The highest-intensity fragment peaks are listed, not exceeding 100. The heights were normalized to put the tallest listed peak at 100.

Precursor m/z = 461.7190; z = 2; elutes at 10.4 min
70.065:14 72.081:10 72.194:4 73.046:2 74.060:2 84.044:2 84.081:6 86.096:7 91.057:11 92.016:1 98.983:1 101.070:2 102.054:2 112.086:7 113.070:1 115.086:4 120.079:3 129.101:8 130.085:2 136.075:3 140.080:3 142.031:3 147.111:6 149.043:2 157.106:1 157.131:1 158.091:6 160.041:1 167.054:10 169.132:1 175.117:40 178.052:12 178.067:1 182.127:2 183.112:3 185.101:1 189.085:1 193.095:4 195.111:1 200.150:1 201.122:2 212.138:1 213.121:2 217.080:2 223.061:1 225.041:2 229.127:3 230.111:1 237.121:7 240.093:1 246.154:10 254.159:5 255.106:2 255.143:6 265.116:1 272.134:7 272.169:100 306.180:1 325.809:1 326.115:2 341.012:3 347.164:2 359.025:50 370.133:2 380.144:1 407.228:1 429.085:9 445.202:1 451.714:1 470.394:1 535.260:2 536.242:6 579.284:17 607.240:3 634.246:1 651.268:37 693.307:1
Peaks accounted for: imm(P) (70.07); a1 (74.06); imm(R-NH3) (112.09); imm(Y) (136.08); y1-H2O (157.11); y1-NH3 (158.09); y1 (175.12); a2 (237.12); y2-H2O (254.16); y2-NH3 (255.14); b2 (265.12); int. DR (272.13); y2 (272.17); b3 (380.14); b4 (536.24); b5-NH3 (634.25); b5 (651.27)
Candidate: TYDRDPR - 90%
PTMs: none | Molecular formula: C38H59N13O14 | Calculated monoisotopic mass: 921.4304 Da | Precursor error: -7.6 ppm | Intensity explained: 50% | Backbone bonds with an ion: 5 of 6 | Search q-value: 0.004 | Order not fixed by the main ion series: T1-Y2

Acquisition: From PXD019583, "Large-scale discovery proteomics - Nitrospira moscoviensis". The analysed material came from Nitrospira moscoviensis. Experimental condition: run type: fraction series; strain: M-1; genome: NZ_CP011801.1; material: cells; medium: NOB mineral salts medium with nitrite; setting: membrane bioreactor, steady state; extract: soluble protein fraction, high pH reversed-phase fractionated; fraction: high pH fraction 1. The digest was prepared with trypsin. Run on Q Exactive.